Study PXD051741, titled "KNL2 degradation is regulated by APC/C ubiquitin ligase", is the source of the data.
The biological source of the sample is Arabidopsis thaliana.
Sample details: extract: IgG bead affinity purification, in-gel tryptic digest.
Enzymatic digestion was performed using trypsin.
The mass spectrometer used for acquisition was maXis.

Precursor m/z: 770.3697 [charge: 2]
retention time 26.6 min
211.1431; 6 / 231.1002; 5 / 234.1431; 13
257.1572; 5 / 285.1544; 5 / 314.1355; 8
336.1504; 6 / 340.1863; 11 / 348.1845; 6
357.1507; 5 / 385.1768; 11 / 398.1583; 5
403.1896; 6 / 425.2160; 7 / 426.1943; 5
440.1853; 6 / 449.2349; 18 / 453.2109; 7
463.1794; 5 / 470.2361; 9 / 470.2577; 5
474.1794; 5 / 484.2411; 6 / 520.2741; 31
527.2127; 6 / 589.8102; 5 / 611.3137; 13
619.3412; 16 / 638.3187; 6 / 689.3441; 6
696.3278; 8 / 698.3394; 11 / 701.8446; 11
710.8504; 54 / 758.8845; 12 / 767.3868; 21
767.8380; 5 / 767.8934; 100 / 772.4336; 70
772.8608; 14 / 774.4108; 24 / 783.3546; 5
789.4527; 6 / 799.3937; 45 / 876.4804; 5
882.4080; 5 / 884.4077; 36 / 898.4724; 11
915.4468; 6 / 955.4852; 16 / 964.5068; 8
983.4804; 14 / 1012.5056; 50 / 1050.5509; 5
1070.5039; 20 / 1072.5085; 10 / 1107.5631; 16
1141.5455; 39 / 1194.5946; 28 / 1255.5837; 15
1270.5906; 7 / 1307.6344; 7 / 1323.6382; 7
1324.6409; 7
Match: GNINASVTSSTEMTK
Match confidence: 99%
Alternative assignments: none
Explained intensity: 18% | Bond coverage: 7 of 14 | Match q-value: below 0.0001 | Protein's organism: Arabidopsis thaliana | Residues whose order the peaks leave open: G1-I3, S10-K15
Matched peaks:
y6 696.3278
y7 783.3546
y8 884.4077
y9 983.4804
y10 1070.5039
y11 1141.5455
y12 1255.5837
b3 285.1544
b5 470.2361
b5-NH3 453.2109
b7-H2O 638.3187
a3 257.1572